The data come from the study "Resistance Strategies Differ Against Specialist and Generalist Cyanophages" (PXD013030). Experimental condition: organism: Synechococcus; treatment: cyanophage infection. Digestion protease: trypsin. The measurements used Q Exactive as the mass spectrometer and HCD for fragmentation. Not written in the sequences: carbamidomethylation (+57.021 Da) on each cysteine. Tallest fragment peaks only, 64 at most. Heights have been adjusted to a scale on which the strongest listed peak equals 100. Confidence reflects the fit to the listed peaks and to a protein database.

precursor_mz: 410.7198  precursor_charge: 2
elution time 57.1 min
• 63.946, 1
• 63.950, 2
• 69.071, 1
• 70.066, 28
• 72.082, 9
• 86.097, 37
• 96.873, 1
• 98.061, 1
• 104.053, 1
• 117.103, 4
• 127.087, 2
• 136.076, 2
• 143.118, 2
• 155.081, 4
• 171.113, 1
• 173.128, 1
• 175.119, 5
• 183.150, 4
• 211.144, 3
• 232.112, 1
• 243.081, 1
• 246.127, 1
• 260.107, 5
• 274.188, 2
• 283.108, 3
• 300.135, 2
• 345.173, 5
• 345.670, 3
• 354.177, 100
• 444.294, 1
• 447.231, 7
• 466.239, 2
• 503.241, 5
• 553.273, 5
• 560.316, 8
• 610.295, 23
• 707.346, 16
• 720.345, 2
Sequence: IPGSYQR
Confidence in the match: 0.98
Next best: none close
Chemical formula: C36H57N11O11 | Calculated mass: 819.4239 Da | Intensity explained: 78% | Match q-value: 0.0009
Annotation:
354.18 → y6^2
86.10 → immonium L/I
70.07 → immonium P
610.30 → y5
707.35 → y6
553.27 → y4
345.17 → y6-H2O^2
175.12 → y1
155.08 → int. PG
183.15 → a2
211.14 → b2
466.24 → y3
127.09 → int. PG-CO
136.08 → immonium Y